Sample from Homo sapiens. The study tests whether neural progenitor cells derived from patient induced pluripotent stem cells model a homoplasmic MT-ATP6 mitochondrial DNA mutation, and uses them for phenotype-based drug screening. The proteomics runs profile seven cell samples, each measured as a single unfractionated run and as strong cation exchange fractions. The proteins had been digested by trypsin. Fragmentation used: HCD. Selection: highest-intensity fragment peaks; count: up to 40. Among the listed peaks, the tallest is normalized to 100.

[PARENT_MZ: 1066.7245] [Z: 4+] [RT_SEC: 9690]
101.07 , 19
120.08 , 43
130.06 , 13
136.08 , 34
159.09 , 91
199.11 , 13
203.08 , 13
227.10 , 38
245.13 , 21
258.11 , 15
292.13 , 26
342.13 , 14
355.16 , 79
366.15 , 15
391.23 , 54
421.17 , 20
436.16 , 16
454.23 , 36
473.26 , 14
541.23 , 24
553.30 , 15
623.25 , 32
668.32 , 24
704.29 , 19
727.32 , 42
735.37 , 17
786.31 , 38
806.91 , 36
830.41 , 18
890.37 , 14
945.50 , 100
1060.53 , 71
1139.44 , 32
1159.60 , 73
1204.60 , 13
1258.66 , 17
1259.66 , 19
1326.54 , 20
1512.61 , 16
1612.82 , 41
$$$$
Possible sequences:
- MAYQEYPNSQNWPEDTNFC[+57.0215]FQPEQVVDPIQTDPFK isolated at M+1 [90%]
Modified residues: carbamidomethylation on C19 | Chemical formula: C191H268N46O62S2 | Intensity explained: 91% | From protein: Microtubule-associated protein 4 (MAP4, P27816) | Position in protein: 108-142 | Order not shown by the fragments: M1-A2, Q4-E5, P7-N11, P13-Q21, P22-Q24, P28-I29, Q30-D32, P33-K35
Peak labels: 945.50 is y8, 159.09 is imm. W, 355.16 is int. QPE, 1159.60 is y10, 1060.53 is y9, 391.23 is y3, 120.08 is imm. F, 727.32 is int. PNSQNW, 1612.82 is y14, 786.31 is b6, 227.10 is int. PE, 806.91 is y14 2+, 454.23 is int. PEQV, 136.08 is imm. Y, 623.25 is b5, 292.13 is int. YQ, 541.23 is int. PNSQN, 668.32 is int. PEQVVD, 421.17 is int. YQE, 1326.54 is b11, 704.29 is int. PEDTNF, 101.07 is imm. Q, 1259.66 is y11 13C, 1258.66 is y11, 735.37 is y6, 436.16 is int. C[+57.0215]FQ, 1512.61 is b12, 258.11 is int. QE, 553.30 is int. PEQVV, 366.15 is b3, 473.26 is y8 2+, 342.13 is int. PED, 199.11 is int. PE-CO, 203.08 is b2